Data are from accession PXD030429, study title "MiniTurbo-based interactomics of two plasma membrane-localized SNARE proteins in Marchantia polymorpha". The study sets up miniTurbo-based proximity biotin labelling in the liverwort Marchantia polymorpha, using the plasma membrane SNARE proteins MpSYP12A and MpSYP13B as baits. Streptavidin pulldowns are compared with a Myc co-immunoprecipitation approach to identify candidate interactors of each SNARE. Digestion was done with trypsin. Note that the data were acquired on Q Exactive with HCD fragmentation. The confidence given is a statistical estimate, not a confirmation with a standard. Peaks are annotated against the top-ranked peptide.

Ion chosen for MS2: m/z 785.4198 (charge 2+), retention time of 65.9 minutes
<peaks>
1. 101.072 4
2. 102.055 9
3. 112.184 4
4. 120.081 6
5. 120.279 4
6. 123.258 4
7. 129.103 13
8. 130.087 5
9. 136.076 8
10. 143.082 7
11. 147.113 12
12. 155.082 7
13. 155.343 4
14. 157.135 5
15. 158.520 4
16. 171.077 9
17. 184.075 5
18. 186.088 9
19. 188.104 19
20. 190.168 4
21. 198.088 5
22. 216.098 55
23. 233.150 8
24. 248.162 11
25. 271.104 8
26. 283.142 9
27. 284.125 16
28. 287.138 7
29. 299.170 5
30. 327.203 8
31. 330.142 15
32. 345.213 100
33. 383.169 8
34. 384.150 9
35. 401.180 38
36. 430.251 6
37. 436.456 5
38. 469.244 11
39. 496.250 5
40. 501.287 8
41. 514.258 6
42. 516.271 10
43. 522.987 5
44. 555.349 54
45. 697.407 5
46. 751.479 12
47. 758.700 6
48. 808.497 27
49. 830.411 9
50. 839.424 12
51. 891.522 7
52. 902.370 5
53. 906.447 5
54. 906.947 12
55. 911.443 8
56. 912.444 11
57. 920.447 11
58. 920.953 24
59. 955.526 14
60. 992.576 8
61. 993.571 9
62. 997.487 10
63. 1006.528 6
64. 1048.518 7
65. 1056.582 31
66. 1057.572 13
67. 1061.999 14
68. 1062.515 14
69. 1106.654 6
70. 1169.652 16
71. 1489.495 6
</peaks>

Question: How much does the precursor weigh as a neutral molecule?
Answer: 1568.825 Da, found by subtracting 1.00728 from the m/z and multiplying the difference by 2.

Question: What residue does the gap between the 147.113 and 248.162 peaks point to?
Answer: The gap is 101.049, which matches threonine (T), residue mass 101.048.

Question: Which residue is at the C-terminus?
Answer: Lysine, i.e. K.

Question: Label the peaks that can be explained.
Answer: {"y1-18": 129.103, "y1-17": 130.087, "y1": 147.113, "int GP": 155.082, "int NA": 186.088, "a2": 188.104, "b2-18": 198.088, "b2": 216.098, "y2": 248.162, "int TNA": 287.138, "int NAL": 299.170, "y3-18": 327.203, "b3": 330.142, "y3": 345.213, "b4-18": 383.169, "b4-17": 384.150, "b4": 401.180, "b5-18": 496.250, "b5": 514.258, "y5": 555.349, "y7": 751.479, "y8": 808.497, "y9": 955.526, "y10-64": 992.576, "y10-64 13C": 993.571, "b10-18": 997.487, "y10": 1056.582, "y11": 1169.652}

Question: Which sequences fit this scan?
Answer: NTNALTM[+15.9949]GPVPLPTK (99%)